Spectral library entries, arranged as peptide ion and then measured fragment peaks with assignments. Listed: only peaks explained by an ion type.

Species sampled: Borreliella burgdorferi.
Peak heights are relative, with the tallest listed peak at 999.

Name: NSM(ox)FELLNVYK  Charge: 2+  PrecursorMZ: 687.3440
120.081 367 F immonium
129.102 683 y1-H2O
130.086 197 y1-NH3
136.076 385 Y immonium
147.113 479 y1
174.088 238 a2
202.082 273 b2
214.119 119 int(NV)
215.139 152 int(EL-CO)
228.135 157 int(LN)
235.075 202 int(SM(ox))
243.134 111 int(EL)
277.119 157 int(FE)
285.120 127 b3-CH4SO
292.166 107 y2-H2O
310.177 795 y2
327.204 116 int(LNV)
331.108 142 b3-H2O
332.092 152 b3-NH3
341.219 165 int(LLN)
349.118 329 b3
390.203 161 int(FEL)
409.245 234 y3
424.154 130 int(M(ox)FE)
523.289 509 y4
636.373 497 y5
655.346 150 precursor-CH4SO(2+)
749.458 707 y6
860.489 144 y7-H2O
878.500 761 y7
1025.569 999 y8
1108.608 121 y9-CH4SO
1172.603 111 y9
Confidence in the match: secure